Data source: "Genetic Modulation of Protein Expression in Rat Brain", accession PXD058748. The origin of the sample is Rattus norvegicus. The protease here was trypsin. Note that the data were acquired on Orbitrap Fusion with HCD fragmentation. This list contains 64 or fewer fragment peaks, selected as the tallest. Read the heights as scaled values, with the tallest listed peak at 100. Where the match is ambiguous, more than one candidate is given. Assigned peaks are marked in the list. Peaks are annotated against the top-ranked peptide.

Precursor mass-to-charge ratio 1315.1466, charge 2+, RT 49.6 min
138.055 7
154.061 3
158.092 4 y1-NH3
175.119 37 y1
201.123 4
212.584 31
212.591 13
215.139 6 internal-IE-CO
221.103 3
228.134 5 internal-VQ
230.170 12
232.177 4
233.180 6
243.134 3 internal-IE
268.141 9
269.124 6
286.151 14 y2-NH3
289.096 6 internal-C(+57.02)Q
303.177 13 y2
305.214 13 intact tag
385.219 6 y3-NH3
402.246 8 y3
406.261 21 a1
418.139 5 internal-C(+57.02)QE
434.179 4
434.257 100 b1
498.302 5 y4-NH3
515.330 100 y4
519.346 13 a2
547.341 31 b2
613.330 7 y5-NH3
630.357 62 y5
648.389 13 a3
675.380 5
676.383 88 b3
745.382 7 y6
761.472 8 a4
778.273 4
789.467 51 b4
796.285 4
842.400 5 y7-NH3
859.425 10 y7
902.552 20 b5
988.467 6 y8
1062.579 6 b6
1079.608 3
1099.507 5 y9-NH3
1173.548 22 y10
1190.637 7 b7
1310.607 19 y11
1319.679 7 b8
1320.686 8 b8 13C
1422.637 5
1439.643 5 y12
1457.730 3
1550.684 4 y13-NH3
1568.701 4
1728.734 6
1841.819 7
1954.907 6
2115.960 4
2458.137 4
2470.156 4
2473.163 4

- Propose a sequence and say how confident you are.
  {"(+304.21)-EIELLC(+57.02)QEHGQENDDLVQR": "near certain"}

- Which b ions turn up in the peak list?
  b1, b2, b3, b4, b5, b6, b7 and b8.

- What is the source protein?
  Microtubule-associated protein RP/EB family member 2 (Mapre2, Q3B8Q0), residues 273 to 291 (other genes whose proteins hold it: 1).